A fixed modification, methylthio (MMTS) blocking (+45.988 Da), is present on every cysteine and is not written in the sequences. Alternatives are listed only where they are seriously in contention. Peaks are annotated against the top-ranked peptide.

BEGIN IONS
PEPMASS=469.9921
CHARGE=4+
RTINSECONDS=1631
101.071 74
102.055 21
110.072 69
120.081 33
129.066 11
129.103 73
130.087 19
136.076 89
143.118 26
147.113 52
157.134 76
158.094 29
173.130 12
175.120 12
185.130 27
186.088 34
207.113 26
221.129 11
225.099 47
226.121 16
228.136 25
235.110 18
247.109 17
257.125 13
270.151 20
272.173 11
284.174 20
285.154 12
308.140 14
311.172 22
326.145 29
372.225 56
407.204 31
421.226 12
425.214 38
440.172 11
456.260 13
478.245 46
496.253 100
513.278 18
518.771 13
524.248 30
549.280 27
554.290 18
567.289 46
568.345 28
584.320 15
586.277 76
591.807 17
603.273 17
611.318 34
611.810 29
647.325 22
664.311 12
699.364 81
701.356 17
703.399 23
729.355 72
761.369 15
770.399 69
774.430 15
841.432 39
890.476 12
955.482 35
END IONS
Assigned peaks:
147.11	y1
284.17	y2
586.28	y5
699.36	y6
770.40	y7
841.43	y8
421.23	y8++
955.48	y9
478.25	y9++
591.81	y12++
225.10	b2
326.15	b3
425.21	b4
496.25	b5
567.29	b6
518.77	b11++
554.29	b12++
129.10	y1-H2O
130.09	y1-NH3
647.33	y13-NH3++
308.14	b3-H2O
407.20	b4-H2O
549.28	b6-H2O
157.13	AL-CO internal
158.09	QG-CO internal
185.13	AL internal
186.09	QG internal
228.14	IN internal
257.13	AQG internal
285.15	GIN internal
440.17	GNMH internal
101.07	immonium Q
110.07	immonium H
Sequence: SHTVAAQGGINAALGNMHK
Confidence in the match: almost certain
Modifications: none | Cleavages seen: 13 of 18 | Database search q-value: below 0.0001 | Taxon: Saccharomyces cerevisiae

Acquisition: The sample is from Saccharomyces cerevisiae. Enzyme used for proteolysis: trypsin.